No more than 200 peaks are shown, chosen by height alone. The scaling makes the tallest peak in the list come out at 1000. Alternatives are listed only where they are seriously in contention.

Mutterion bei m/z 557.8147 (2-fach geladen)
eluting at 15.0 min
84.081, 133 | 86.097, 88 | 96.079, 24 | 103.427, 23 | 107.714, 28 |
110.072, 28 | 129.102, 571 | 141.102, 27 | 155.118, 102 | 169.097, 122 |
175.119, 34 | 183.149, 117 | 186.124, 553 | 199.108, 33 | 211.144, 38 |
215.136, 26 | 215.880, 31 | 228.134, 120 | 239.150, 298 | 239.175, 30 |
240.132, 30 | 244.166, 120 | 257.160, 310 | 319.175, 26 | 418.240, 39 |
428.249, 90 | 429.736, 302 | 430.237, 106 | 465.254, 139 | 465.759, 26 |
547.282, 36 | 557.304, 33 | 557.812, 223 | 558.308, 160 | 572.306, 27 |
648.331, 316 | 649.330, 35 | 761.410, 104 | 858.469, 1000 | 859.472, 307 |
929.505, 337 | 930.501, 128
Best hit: GKAPITEVSGR
Match confidence: 99%
Elemental formula: C47H83N15O16
Precursor error: +0.6 ppm
From protein: DNA-directed RNA polymerase subunit beta' (rpoC, Q0RRS9)
Position in protein: 1029-1039
Protein's organism: Frankia alni
Marked peaks: 84.081 Imm-K-17, 86.097 Imm-L/I, 169.097 b2-17, 175.119 y1, 183.149 internal PI-28, 186.124 b2, 211.144 internal PI, 239.150 b3-18, 240.132 b3-17, 257.160 b3, 319.175 y3, 418.240 y4, 429.736 y8^2+, 430.237 y8^2+ isotope, 465.254 y9^2+, 465.759 y9^2+ isotope, 547.282 y5, 557.812 p^2+, 558.308 p^2+ isotope, 648.331 y6, 649.330 y6 isotope, 761.410 y7, 858.469 y8, 859.472 y8 isotope, 929.505 y9, 930.501 y9 isotope

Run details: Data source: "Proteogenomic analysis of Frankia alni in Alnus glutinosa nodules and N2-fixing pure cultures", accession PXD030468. Source species: Frankia alni. Experimental condition: strain: ACN14a. Protease for the digest: trypsin. The instrument used was Q Exactive HF.